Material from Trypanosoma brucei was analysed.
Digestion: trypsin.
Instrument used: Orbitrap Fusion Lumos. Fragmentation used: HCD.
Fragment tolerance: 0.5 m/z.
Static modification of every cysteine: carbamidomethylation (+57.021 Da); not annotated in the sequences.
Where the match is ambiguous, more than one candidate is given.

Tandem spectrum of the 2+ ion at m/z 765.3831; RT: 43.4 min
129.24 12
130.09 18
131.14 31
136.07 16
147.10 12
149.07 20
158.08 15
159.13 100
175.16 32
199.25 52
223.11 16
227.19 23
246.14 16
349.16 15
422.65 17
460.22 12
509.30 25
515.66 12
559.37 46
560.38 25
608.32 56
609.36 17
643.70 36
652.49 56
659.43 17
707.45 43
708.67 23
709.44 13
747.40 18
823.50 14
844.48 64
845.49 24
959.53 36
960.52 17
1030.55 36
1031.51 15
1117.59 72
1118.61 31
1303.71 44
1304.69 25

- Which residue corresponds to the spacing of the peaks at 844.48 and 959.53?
  With a residue mass of 115.03, aspartate (D) matches the gap of 115.05.

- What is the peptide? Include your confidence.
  {"LLWSADHVVCSSR": "high"}

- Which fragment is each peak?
  * 158.08 = y1-NH3
* 159.13 = Imm-W
* 175.16 = y1
* 199.25 = a2
* 227.19 = b2
* 349.16 = y3
* 422.65 = y7++
* 509.30 = y4
* 559.37 = y10++
* 608.32 = y5
* 609.36 = y5 isotope
* 652.49 = y11++
* 707.45 = y6
* 823.50 = b7
* 844.48 = y7
* 845.49 = y7 isotope
* 959.53 = y8
* 960.52 = y8 isotope
* 1030.55 = y9
* 1031.51 = y9 isotope
* 1117.59 = y10
* 1118.61 = y10 isotope
* 1303.71 = y11
* 1304.69 = y11 isotope

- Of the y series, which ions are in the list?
  y1, y3, y4, y5, y6, y7, y8, y9, y10 and y11.

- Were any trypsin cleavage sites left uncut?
  The peptide contains none.

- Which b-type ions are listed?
  b2 and b7.